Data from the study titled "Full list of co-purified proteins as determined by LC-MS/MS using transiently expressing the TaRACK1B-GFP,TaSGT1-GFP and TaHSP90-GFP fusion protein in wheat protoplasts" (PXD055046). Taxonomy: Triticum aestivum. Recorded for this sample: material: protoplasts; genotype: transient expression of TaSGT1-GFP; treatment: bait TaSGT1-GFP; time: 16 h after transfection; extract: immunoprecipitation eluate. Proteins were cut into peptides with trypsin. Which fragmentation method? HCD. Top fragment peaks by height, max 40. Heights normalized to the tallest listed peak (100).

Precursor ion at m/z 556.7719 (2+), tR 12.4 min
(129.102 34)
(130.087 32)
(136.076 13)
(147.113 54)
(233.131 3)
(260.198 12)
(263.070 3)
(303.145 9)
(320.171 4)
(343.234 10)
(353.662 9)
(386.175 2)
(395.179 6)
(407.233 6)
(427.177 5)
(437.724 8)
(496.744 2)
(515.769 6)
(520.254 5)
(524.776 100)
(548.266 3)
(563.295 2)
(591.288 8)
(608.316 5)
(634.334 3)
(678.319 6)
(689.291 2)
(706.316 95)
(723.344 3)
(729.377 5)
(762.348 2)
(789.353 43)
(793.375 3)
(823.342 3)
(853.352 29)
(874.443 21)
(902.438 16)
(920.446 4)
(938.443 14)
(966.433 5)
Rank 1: YREAADM[Oxidation]IK (confidence 0.99)
Chemical formula: C47H77N13O16S
Calculated mass: 1111.5332 Da
Mass error: -3.5 ppm
Order not fixed by the main ion series: Y1-R2, E3-A4
Fragment matches:
- y1, 147.113
- y2, 260.198
- y3, 407.233
- y7, 793.375
- b2, 320.171
- b4, 520.254
- b5, 591.288
- b6, 706.316
- b6²⁺, 353.662
- b7, 853.352
- b7²⁺, 427.177
- b8, 966.433
- y1-H2O, 129.102
- y1-NH3, 130.087
- y3-CH4SO, 343.234
- y7-CH4SO, 729.377
- b2-NH3, 303.145
- b6-NH3, 689.291
- b7-CH4SO, 789.353
- b8-CH4SO, 902.438
- a5, 563.295
- a6, 678.319
- a8, 938.443
- p-CH4SO²⁺, 524.776
- p-NH3²⁺, 548.266
- DM[Oxidation] internal, 263.070
- immonium Y, 136.076